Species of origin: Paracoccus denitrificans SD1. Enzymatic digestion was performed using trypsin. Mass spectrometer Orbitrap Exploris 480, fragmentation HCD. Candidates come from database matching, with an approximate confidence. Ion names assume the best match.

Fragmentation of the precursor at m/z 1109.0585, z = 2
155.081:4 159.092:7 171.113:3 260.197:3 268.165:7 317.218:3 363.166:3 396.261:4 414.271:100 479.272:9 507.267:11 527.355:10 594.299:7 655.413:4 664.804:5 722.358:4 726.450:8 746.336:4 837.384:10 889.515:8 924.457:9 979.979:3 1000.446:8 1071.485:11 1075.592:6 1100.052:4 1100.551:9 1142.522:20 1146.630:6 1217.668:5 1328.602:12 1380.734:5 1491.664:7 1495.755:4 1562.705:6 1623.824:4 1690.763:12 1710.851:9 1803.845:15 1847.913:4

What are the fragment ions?
260.20 [y(2) +LK] | 317.22 [y(3) +G] | 414.27 [y(4) +P] | 527.36 [y(5) +I] | 655.41 [y(6) +Q] | 726.45 [y(7) +A] | 889.52 [y(8) +Y] | 1075.59 [y(9) +W] | 1146.63 [y(10) +A] | 1217.67 [y(11) +A] | 1380.73 [y(12) +Y] | 1495.76 [y(13) +D] | 1623.82 [y(14) +Q] | 1710.85 [y(15) +S] | 1847.91 [y(16) +H] | 924.46 [y(16)^2] | 171.11 [b(2) +VA] | 507.27 [b(5) +AQH] | 594.30 [b(6) +S] | 722.36 [b(7) +Q] | 837.38 [b(8) +D] | 1000.45 [b(9) +Y] | 1071.49 [b(10) +A] | 1142.52 [b(11) +A] | 1328.60 [b(12) +W] | 664.80 [b(12)^2] | 1491.66 [b(13) +Y] | 746.34 [b(13)^2] | 1562.71 [b(14) +A] | 1690.76 [b(15) +Q] | 1803.85 [b(16) +I] | 396.26 [y(4)-H2O] | 979.98 [y(17)-NH3^2] | 479.27 [a(5)] | 1100.05 [parent-H2O^2] | 1100.55 [parent-NH3^2] | 155.08 [internal PG] | 268.17 [internal IPG] | 363.17 [internal YAQ] | 159.09 [Imm-W]

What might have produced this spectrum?
VAAQHSQDYAAWYAQIPGLK - near certain, 99%

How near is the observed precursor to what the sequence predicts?
Expected m/z 1109.0580; deviation +0.4 ppm.

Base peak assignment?
The peak at m/z 414.271 belongs to y(4), i.e. the last 4 residues (PGLK), charge 1+.

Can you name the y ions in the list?
y2, y3, y4, y5, y6, y7, y8, y9, y10, y11, y12, y13, y14, y15 and y16.

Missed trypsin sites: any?
None were missed.